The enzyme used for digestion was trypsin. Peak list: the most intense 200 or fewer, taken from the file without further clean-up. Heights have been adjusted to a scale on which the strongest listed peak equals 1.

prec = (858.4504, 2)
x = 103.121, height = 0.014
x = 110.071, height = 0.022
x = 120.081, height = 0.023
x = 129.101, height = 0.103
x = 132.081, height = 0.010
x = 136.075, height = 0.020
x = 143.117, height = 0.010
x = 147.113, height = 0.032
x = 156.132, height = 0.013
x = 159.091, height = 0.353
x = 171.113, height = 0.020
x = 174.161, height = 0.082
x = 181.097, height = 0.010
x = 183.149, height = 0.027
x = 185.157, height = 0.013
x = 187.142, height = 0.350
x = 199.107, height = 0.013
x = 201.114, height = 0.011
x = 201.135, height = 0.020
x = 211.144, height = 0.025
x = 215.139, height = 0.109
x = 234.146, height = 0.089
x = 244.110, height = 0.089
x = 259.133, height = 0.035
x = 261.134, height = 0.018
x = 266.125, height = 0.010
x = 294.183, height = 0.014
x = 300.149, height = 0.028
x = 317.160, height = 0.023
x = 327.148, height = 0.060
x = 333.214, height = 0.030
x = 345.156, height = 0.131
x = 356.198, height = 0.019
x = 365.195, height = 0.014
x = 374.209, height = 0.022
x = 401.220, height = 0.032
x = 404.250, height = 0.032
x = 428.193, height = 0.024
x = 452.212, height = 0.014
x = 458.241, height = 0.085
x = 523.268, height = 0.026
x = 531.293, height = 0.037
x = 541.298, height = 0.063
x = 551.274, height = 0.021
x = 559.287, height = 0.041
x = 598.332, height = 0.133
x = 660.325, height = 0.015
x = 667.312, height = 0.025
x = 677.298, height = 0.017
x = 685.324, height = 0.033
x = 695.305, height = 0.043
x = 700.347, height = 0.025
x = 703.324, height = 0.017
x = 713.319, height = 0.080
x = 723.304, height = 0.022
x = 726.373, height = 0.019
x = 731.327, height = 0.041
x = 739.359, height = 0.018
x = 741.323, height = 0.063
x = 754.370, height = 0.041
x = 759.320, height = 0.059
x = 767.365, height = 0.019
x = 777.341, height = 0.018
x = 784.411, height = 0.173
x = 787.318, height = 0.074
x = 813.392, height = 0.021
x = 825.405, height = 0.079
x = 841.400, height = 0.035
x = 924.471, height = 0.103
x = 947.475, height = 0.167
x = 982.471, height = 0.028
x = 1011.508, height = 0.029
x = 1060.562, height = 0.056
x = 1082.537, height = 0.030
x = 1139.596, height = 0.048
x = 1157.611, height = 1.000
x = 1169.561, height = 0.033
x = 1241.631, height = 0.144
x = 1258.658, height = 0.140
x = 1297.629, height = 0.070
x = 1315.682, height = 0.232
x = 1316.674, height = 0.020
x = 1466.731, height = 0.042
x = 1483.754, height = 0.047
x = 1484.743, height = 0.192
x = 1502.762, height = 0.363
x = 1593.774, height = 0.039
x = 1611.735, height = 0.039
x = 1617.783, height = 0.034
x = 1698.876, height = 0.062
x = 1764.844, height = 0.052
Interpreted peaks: 147.113 (y1), 234.146 (y2), 333.214 (y3), 404.250 (y4), 598.332 (y6), 784.411 (y7), 947.475 (y8), 1060.562 (y9), 1157.611 (y10), 1258.658 (y11), 1315.682 (y12), 215.139 (b2), 401.220 (b3), 458.241 (b4), 559.287 (b5), 129.101 (y1-H2O), 1139.596 (y10-H2O), 1241.631 (y11-NH3), 1483.754 (y13-H2O), 1484.743 (y13-NH3), 187.142 (a2), 531.293 (a5), 143.117 (internal AV-CO), 171.113 (internal AV), 181.097 (internal TP-H2O), 183.149 (internal PL-CO), 199.107 (internal TP), 211.144 (internal PL), 244.110 (internal WG), 266.125 (internal GHA), 327.148 (internal WGT-H2O), 345.156 (internal WGT), 365.195 (internal GHAV), 374.209 (internal PLY), 754.370 (internal PLYWGH), 110.071 (imm H), 136.075 (imm Y), 159.091 (imm W), 1316.674 (y12 13C)
Interpretation: TIWGTPLYWGHAVSK
Conf.: 0.99
PTMs: none | Elemental formula: C83H118N20O20 | Error: +1.8 ppm | Cleavages seen: 12 of 14 | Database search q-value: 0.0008 | Neutral mass: 1714.886 Da | Peptide ends: one end was not made by the enzyme | Residues the ladder does not order: T1-I2, G10-H11